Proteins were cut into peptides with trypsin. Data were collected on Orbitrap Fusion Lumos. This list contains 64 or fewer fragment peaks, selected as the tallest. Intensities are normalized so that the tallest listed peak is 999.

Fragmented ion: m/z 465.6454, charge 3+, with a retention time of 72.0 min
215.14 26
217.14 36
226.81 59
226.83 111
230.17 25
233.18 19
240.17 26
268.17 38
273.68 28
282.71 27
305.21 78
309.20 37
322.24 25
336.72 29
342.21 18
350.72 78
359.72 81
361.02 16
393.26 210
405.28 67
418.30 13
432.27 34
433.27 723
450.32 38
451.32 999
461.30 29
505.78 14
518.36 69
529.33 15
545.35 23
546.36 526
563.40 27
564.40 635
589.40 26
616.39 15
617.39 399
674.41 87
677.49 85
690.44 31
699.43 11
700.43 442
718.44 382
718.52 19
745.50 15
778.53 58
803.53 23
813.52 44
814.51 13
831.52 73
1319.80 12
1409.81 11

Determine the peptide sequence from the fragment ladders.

A neutral mass of 1393.914 Da follows from the precursor at m/z 465.6454 with charge 3+.

Series: y; read from: C-terminus; start: water plus a proton (19.018):
y1 451.32: +432.30 = K(+304.21)
y2 564.40: +113.08 = L/I
y3 677.49: +113.09 = L/I
y4 778.53: +101.04 = T
Remainder from the last y ion to MH+: 616.39 = tentatively R + R, after taking off the terminal +304.21

Reading the b ions from the N-terminus, with a proton (1.007) as the start:
b1 433.27: +432.26 = Q with the terminal +304.21
b2 546.36: +113.09 = L/I
b3 617.39: +71.03 = A
b4 718.44: +101.05 = T
b5 831.52: +113.08 = L/I
Last b -> MH+ - H2O (whole peptide): 545.39 = tentatively K(+304.21) + L/I, order unknown

The matched sequence, (+304.21)-QLATLIK(+304.21), has a theoretical mass of 1393.915 Da. The mass differences alone cannot distinguish L from I.

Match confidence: 90%
Alternative assignments: (+304.21)-QLATLLK(+304.21) (confidence 5%)
Peak annotations, taking the likeliest candidate: 451.32 y1 | 433.27 b1 | 564.40 y2 | 546.36 b2 | 700.43 b4-H2O | 617.39 b3 | 718.44 b4 | 677.49 y3 | 305.21 cleaved tag | 831.52 b5 | 518.36 a2 | 405.28 a1 | 778.53 y4 | 813.52 b5-H2O | 690.44 a4 | 282.71 y2++ | 215.14 int TL | 589.40 a3 | 803.53 a5 | 529.33 b2-NH3